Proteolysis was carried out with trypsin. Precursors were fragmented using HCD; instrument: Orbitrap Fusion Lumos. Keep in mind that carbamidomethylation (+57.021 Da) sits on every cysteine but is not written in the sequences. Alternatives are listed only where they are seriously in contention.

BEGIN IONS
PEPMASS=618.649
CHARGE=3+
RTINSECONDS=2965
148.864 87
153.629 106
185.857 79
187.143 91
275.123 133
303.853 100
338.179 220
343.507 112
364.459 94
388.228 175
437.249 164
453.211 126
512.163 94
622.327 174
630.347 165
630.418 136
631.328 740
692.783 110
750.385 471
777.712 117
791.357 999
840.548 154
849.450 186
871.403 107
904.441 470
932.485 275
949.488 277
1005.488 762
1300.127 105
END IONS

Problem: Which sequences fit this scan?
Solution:
#1 LSHVGQQVTLCGWVNR (99%)

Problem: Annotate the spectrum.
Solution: b3 at 338.18, y3 at 388.23, b4 at 437.25, b6 at 622.33, y5 at 631.33, b7 at 750.39, y6 at 791.36, b8 at 849.45, y7 at 904.44, b9-H2O at 932.49, y8 at 1005.49

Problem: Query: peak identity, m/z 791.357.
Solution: It is y6 at m/z 791.357: the last 6 residues (CGWVNR), charge 1+.

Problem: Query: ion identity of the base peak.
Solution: At m/z 791.357: y6, corresponding to the last 6 residues (CGWVNR), charge 1+.

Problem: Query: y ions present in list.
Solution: y3, y5, y6, y7 and y8.